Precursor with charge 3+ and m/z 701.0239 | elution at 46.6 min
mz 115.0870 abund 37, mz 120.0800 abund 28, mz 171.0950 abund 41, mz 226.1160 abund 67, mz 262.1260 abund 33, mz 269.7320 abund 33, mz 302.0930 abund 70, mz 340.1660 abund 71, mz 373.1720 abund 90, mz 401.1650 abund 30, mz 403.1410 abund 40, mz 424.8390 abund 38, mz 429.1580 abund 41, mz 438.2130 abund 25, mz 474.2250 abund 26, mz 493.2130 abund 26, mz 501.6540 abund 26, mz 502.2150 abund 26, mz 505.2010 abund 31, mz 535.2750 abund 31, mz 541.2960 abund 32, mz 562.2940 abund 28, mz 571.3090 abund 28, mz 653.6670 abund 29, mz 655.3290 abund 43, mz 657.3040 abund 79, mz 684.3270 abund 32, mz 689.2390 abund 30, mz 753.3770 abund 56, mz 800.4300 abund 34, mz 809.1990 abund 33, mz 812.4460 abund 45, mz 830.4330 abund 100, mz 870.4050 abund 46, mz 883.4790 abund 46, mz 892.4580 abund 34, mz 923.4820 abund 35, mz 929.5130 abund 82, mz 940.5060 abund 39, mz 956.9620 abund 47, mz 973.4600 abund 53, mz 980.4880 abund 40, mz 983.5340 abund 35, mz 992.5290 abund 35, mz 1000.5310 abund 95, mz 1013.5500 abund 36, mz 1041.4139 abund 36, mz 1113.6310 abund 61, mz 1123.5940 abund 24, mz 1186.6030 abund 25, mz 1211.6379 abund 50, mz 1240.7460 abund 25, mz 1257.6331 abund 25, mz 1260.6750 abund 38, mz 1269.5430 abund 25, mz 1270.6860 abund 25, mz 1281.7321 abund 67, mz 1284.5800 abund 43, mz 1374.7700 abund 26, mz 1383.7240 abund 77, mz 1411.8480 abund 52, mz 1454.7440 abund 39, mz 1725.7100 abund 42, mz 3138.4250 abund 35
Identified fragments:
y8 830.43
y9 +V 929.51
y10 +A 1000.53
y11 +L 1113.63
y12 +F 1260.68
y13 +N 1374.77
y15(2+) +PQ 800.43
b3 +GED 302.09
b4 +V 401.17
b5 +T 502.22
b17(2+) 892.46
b18(2+) +E 956.96
b19(2+) +A 992.53
y8-18 812.45
y10-17 983.53
y19-18(2+) 1013.55
b17-18(2+) 883.48
a4 373.17
a5 474.23
int(PQN) 340.17
F immonium 120.08
Proposed sequence: GEDVTPQNFLAVLRGDAEAV
P(correct): 99%
Theoretical neutral mass: 2100.0487 Da; Bond coverage: 12 of 19; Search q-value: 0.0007; Precursor neutral mass: 2100.050 Da; Order not shown by the fragments: G1-D3, P6-Q7, L13-A17

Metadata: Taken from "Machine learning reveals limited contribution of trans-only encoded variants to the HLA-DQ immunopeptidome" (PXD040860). The sample was taken from Homo sapiens. Sample details: run type: fraction series; strain: IHW09013; material: HLA-homozygous B lymphoblastoid cells; medium: RPMI with 15% fetal bovine serum and sodium pyruvate; extract: HLA-DQ-bound peptides (SPVL3 antibody affinity eluate); fraction: RP-HPLC fraction 27. No protease digestion was performed before the peptides were measured. Run on TripleTOF 5600.